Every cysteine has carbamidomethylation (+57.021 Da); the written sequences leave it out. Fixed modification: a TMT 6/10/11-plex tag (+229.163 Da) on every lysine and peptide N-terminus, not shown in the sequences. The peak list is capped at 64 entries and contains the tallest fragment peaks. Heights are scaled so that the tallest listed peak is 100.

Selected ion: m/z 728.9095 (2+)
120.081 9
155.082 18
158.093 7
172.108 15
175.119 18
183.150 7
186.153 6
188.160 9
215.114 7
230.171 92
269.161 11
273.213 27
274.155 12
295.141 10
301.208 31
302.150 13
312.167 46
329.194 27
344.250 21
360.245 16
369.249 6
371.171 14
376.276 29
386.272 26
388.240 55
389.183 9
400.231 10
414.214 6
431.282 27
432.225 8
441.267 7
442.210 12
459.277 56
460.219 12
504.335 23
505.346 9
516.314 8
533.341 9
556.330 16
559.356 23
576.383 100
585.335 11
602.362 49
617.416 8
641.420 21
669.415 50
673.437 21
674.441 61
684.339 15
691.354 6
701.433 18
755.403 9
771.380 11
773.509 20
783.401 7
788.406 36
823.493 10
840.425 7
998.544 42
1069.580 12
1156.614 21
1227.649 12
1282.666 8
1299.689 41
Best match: ASAPLPGFSAPGR - 99%
Mods: only the fixed ones | Formula: C63[13C]4H106N17[15N]O18 | Monoisotopic mass: 1455.8037 Da | Error: +0.5 ppm | Bonds covered: 10 of 12 | Taxon: Mus musculus | Stretches of unproven order: F8-S9, P11-G12
Peak assignments: 120.081 = imm. F; 155.082 = internal PG; 158.093 = y1-NH3; 175.119 = y1; 215.114 = y2-NH3; 230.171 = tag ion; 273.213 = a1; 301.208 = b1; 302.150 = internal PGF; 312.167 = y3-NH3; 329.194 = y3; 360.245 = a2; 388.240 = b2; 389.183 = internal PGFS; 400.231 = y4; 431.282 = a3; 441.267 = b3-H2O; 459.277 = b3; 460.219 = internal PGFSA; 556.330 = b4; 641.420 = a5; 669.415 = b5; 691.354 = y7; 771.380 = y8-NH3; 788.406 = y8; 823.493 = b7; 998.544 = y10; 1069.580 = y11; 1156.614 = y12

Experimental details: Organism(s): Mus musculus. Cleaved with trypsin. The fragmentation method was HCD, and the measurements were made on LTQ Orbitrap Elite.